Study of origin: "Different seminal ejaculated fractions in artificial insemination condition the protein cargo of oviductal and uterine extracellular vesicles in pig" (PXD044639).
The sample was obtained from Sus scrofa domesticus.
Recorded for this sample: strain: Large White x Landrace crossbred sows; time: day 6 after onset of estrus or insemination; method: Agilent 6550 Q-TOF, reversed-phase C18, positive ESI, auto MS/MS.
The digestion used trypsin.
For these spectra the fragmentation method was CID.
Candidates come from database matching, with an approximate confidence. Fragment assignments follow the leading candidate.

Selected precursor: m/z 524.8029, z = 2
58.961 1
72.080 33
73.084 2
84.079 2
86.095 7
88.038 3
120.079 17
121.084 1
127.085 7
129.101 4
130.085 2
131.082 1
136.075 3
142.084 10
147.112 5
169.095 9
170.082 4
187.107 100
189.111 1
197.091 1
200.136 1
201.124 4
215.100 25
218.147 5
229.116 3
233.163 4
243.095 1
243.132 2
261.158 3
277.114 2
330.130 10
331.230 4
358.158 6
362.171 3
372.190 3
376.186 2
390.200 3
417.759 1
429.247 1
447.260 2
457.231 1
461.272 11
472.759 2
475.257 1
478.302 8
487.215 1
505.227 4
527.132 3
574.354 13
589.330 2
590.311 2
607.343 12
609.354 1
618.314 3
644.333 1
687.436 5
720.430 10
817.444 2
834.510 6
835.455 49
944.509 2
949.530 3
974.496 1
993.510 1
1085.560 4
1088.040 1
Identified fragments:
147.112 y1 +K
461.272 y5
574.354 y6 +I
687.436 y7 +L
834.510 y8 +F
417.759 y8++
949.530 y9 +D
215.100 b2 +VD
362.171 b3 +F
475.257 b4 +L
129.101 y1-H2O
130.085 y1-NH3
197.091 b2-H2O
187.107 a2
447.260 a4
233.163 int(FL-CO)
261.158 int(FL)
376.186 int(DFL)
72.080 imm(V)
84.079 imm(K-NH3)
86.095 imm(L/I)
88.038 imm(D)
120.079 imm(F)
73.084 imm(V) isotope
121.084 imm(F) isotope
Proposed peptide: VDFLIGSGLK
Certainty: secure, 99%
Formula: C49H81N11O14 | Bonds covered: 6 of 9 | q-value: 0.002 | Taxon: Sus scrofa | Measured neutral mass: 1047.591 Da